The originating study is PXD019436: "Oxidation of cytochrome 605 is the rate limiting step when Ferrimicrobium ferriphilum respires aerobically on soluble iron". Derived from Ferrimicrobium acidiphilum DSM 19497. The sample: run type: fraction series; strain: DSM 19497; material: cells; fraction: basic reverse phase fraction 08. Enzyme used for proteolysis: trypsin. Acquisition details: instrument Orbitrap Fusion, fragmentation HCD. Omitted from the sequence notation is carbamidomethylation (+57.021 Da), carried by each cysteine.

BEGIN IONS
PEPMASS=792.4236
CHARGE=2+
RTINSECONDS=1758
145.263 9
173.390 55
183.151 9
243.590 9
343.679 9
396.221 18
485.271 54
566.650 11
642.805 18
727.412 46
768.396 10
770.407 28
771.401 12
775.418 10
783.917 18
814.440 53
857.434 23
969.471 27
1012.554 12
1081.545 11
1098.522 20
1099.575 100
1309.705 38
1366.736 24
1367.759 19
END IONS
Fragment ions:
* 485.271 = y5
* 770.407 = y8 +PTS
* 857.434 = y9 +S
* 727.412 = b7
* 814.440 = b8 +S
* 1012.554 = b10 +PT
* 1099.575 = b11 +S
* 1309.705 = b13 +PL
* 1366.736 = b14 +G
* 1081.545 = b11-H2O
* 783.917 = p-NH3++
Likeliest peptide: RSGVEVVSPTSPLGQA
Confidence: strong, 90%
Calculated monoisotopic mass: 1582.8315 Da
Precursor mass error: +0.7 ppm
Matched intensity: 63%
Cleavages seen: 6 of 15
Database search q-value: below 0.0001
Measured neutral mass: 1582.833 Da